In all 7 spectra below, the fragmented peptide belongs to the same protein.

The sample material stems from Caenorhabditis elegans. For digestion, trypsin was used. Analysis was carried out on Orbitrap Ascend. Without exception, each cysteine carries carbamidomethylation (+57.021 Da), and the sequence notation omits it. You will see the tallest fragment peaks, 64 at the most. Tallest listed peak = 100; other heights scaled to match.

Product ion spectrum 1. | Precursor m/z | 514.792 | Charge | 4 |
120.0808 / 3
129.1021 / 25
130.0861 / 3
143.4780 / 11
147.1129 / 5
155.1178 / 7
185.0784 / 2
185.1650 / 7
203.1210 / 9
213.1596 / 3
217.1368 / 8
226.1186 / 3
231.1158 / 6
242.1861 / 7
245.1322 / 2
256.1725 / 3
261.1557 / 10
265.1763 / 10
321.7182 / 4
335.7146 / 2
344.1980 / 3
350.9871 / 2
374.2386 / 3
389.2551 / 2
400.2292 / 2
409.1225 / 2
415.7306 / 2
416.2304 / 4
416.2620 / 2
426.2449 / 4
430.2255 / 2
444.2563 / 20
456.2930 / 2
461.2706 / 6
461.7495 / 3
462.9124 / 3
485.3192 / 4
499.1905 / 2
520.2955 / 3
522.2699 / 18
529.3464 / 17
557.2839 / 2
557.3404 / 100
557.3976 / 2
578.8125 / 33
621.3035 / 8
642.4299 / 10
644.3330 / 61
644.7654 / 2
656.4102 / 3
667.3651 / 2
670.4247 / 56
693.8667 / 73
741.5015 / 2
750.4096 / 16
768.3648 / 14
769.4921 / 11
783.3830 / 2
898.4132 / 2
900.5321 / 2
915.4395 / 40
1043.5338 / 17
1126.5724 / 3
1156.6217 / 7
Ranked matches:
1) VRSTIIVMLKFFCSINK	firm
Peak labels:
557.3404,b5
693.8667,y11++
644.3330,y10++
670.4247,b6
915.4395,y7
578.8125,y9++
129.1021,y1-H2O
444.2563,b4
522.2699,y8++
529.3464,a5
1043.5338,y8
750.4096,y12++
768.3648,y6
769.4921,b7
261.1557,y2
642.4299,a6
203.1210,internal VM-CO
217.1368,internal ML-CO
621.3035,y5
1156.6217,y9
185.1650,internal IV-CO
242.1861,internal LK
461.2706,y4
231.1158,internal VM
147.1129,y1
426.2449,b4-H2O
374.2386,y3
213.1596,internal IV
130.0861,y1-NH3
344.1980,internal IVM
120.0808,b2-NH3++
520.2955,internal MLKF
462.9124,y11+++
416.2620,a4
335.7146,b6++
389.2551,internal LKF
245.1322,internal ML
900.5321,b8
898.4132,y7-NH3
741.5015,a7

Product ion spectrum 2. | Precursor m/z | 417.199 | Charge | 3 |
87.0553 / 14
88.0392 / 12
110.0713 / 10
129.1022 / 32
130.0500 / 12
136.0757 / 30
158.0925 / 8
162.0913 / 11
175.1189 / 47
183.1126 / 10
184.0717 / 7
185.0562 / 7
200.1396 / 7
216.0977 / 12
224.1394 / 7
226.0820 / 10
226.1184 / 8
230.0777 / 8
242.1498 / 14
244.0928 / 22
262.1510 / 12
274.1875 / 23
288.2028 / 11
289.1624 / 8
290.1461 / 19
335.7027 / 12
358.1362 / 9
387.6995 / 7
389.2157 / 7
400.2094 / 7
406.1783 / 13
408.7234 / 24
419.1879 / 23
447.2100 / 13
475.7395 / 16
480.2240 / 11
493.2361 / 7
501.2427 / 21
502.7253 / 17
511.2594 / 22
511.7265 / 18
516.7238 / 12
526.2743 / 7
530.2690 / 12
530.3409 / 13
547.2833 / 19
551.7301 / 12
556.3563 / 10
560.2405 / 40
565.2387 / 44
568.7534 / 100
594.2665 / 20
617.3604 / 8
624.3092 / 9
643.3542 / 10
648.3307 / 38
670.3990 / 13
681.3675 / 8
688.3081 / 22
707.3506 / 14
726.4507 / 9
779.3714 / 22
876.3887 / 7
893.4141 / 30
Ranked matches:
1) INENMTKEDR	firm
Peak labels:
568.7534,y9++
175.1189,y1
560.2405,y9-NH3++
648.3307,y5
893.4141,y7
419.1879,y3
779.3714,y6
290.1461,y2
547.2833,y4
511.7265,y8++
502.7253,y8-H2O++
87.0553,N immonium
447.2100,y7++
88.0392,D immonium
358.1362,internal NEN
158.0925,y1-NH3
876.3887,y7-NH3
200.1396,a2

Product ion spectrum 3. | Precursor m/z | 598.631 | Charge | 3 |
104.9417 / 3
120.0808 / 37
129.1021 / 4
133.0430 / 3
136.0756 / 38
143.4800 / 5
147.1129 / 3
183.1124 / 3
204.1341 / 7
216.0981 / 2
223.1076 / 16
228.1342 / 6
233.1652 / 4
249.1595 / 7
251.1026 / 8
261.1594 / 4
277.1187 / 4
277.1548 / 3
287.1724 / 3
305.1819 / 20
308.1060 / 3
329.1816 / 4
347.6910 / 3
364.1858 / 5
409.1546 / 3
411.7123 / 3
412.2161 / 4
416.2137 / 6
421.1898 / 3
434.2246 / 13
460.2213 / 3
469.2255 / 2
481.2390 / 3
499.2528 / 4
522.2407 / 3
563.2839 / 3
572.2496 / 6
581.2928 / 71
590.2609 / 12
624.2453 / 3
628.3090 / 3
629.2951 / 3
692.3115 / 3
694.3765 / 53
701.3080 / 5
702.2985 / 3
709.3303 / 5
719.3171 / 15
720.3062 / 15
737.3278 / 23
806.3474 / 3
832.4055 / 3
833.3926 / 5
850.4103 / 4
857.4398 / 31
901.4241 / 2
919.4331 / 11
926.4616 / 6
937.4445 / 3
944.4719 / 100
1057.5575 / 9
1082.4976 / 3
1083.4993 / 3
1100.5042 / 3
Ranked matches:
1) INTTCFISYIFETGK	firm
Peak labels:
944.4719,y8
581.2928,y5
694.3765,y6
136.0756,Y immonium
120.0808,F immonium
857.4398,y7
737.3278,b6
305.1819,y3
223.1076,internal SY-CO
719.3171,b6-H2O
720.3062,b6-NH3
434.2246,y4
590.2609,b5
919.4331,b8-H2O
1057.5575,y9
251.1026,internal SY
249.1595,internal YI-CO
204.1341,y2
228.1342,b2
416.2137,y4-H2O
572.2496,b5-H2O
926.4616,y8-H2O
364.1858,internal ISY
833.3926,b7-NH3
709.3303,a6
850.4103,b7
277.1187,internal FE
129.1021,y1-H2O
412.2161,b4-H2O
233.1652,internal FI-CO
329.1816,b3
261.1594,internal FI
563.2839,y5-H2O
409.1546,internal TCF
133.0430,C(cam) immonium
832.4055,b7-H2O
308.1060,internal CF
522.2407,internal TCFI
347.6910,y6++
1083.4993,b9-H2O M+1
147.1129,y1
1100.5042,b9
1082.4976,b9-H2O
287.1724,y3-H2O
421.1898,internal CFI
277.1548,internal YI
937.4445,b8
216.0981,internal NT

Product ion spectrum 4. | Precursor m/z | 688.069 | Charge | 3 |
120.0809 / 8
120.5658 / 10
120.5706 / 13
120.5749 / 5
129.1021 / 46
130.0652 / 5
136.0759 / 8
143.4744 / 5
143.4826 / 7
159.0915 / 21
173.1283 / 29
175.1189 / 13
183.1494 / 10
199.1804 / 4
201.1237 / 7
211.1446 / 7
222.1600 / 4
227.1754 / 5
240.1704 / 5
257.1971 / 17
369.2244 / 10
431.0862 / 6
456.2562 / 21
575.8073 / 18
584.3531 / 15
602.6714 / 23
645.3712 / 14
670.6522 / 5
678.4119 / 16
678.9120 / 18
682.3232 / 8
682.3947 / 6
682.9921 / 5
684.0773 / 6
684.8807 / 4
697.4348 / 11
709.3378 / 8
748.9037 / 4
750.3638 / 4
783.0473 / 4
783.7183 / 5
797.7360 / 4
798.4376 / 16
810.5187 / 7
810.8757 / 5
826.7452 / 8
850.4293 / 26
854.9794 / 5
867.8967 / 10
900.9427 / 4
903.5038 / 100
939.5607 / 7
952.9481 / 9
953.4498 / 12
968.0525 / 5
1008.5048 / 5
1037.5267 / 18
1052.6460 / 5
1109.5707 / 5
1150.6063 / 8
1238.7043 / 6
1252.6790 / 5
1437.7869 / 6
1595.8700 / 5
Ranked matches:
1) KKPLVEEDALEILKSPPR	firm
Peak labels:
903.5038,y16++
129.1021,b2++
602.6714,y16+++
456.2562,y4
257.1971,b2
678.4119,b6-NH3
798.4376,y14++
584.3531,y5
645.3712,y17+++
175.1189,y1
697.4348,y6
369.2244,y3
183.1494,internal PL-CO
211.1446,internal PL
810.5187,y7
939.5607,y8
1238.7043,y11
682.3947,prec-NH3+++
1252.6790,b11
854.9794,y15++
240.1704,b2-NH3
227.1754,internal IL
1595.8700,y14
1052.6460,y9
748.9037,y13++
199.1804,internal IL-CO

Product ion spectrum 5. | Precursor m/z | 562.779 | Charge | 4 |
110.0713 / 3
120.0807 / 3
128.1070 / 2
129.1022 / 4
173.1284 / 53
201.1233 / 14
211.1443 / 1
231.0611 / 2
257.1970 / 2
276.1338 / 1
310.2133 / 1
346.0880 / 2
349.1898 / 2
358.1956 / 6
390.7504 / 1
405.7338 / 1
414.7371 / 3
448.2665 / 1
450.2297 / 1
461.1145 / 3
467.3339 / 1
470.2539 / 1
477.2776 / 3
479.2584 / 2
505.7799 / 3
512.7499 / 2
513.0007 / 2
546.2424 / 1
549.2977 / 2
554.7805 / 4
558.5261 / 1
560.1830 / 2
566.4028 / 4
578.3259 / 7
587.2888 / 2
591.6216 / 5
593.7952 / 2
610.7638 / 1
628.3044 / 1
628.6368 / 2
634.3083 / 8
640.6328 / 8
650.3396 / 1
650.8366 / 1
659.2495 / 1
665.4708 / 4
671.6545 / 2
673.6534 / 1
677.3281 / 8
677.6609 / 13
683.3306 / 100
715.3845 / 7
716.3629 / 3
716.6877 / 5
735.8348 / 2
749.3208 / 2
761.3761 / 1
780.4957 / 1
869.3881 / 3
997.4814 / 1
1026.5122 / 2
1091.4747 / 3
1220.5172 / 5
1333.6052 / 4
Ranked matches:
1) TVFQSRDDINDEIHTSSRK	firm
Peak labels:
683.3306,y17+++
173.1284,a2
201.1233,b2
634.3083,y16+++
715.3845,y6
578.3259,y5
358.1956,y6++
591.6216,y15+++
129.1022,y1-H2O
120.0807,F immonium
414.7371,y7++
110.0713,H immonium
477.2776,y4
349.1898,y6-H2O++
479.2584,y8++
231.0611,internal DD
513.0007,y17++++ M+1
593.7952,y10++
512.7499,y17++++
650.3396,y11++
650.8366,y11++ M+1
276.1338,internal FQ
405.7338,y7-H2O++
470.2539,y8-H2O++
558.5261,prec-NH3++++

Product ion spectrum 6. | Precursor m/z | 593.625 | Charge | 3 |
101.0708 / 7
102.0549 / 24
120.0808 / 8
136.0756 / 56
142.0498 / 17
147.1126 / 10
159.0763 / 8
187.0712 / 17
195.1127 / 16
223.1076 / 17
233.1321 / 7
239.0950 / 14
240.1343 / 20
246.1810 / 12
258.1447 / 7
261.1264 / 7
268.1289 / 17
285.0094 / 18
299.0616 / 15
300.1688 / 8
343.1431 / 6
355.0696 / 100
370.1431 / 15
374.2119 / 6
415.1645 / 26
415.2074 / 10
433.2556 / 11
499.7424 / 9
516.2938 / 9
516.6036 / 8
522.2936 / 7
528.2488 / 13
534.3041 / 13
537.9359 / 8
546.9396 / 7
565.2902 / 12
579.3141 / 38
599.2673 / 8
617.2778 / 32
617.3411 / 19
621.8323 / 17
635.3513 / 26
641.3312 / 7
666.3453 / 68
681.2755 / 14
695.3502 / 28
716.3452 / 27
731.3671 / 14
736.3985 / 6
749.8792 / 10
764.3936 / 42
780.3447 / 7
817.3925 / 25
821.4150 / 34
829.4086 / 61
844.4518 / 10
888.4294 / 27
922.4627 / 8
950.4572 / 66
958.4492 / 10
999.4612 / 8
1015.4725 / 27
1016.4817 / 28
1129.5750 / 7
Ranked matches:
1) RYLTTEGEYSGFEVK	firm
Peak labels:
666.3453,y6
950.4572,b8
829.4086,y7
136.0756,Y immonium
764.3936,b6
579.3141,y5
821.4150,b7
1016.4817,y9 M+1
1015.4725,y9
635.3513,b5
102.0549,E immonium
617.3411,b5-H2O
187.0712,internal EG
534.3041,b4
246.1810,y2
433.2556,b3
147.1126,y1
958.4492,y8
415.2074,y7++
516.2938,b4-H2O
922.4627,a8
159.0763,internal EG-CO
120.0808,F immonium
522.2936,y4
736.3985,a6

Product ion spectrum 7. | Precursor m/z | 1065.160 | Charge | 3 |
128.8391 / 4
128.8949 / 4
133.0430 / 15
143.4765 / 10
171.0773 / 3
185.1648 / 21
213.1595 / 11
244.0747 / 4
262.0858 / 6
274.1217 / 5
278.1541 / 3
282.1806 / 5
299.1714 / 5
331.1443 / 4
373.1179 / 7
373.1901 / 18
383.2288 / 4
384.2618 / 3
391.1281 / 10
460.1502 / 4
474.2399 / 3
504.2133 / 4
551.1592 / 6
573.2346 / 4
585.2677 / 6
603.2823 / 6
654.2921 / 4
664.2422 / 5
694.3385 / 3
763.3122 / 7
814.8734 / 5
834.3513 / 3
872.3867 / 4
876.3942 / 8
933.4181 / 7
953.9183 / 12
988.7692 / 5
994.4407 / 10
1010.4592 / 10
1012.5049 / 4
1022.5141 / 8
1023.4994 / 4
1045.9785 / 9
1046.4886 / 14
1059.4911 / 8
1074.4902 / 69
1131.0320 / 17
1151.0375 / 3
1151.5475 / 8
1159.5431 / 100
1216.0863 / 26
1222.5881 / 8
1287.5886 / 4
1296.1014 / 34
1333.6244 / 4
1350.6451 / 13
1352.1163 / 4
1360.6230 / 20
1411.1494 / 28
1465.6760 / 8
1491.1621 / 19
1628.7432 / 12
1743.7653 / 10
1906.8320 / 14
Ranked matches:
1) VLCTECIGIGAIYDYDQAENTLREMMK	firm
Peak labels:
1159.5431,y20++
1074.4902,y18++
1296.1014,y22++
1411.1494,y24++
1216.0863,y21++
185.1648,a2
1360.6230,y23++
1491.1621,y25++
373.1901,b3
1131.0320,y19++
133.0430,C(cam) immonium
1906.8320,y15
1046.4886,y17++ M+1
1350.6451,y11
1628.7432,y13
953.9183,y15++
213.1595,b2
1010.4592,y16++
994.4407,y25+++
1743.7653,y14
391.1281,internal CTE
1045.9785,y17++
1465.6760,y12
1151.5475,y9
1022.5141,y8
876.3942,b7
1059.4911,prec-NH3+++
1222.5881,y10
763.3122,b6
373.1179,internal CTE-H2O
933.4181,b8
551.1592,internal CTEC
603.2823,b5
585.2677,b5-H2O
262.0858,internal CT
274.1217,internal LC
814.8734,y13++
299.1714,internal GIGA
1352.1163,y23-NH3++
872.3867,y14++
1287.5886,y22-NH3++
244.0747,internal CT-H2O
1333.6244,y11-NH3
504.2133,internal LCTE
331.1443,internal CIG
694.3385,y5
1151.0375,y20-NH3++
278.1541,y2
474.2399,b4

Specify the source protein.
Condensin complex subunit capg-1 (capg-1, G5EFJ4).

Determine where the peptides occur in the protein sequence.
INENMTKEDR (64-73), TVFQSRDDINDEIHTSSRK (92-110), INTTCFISYIFETGK (197-211), RYLTTEGEYSGFEVK (212-226), VLCTECIGIGAIYDYDQAENTLREMMK (735-761), VRSTIIVMLKFFCSINK (868-884), KKPLVEEDALEILKSPPR (1101-1118).

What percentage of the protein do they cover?
A total of 121 of 1153 residues (10%).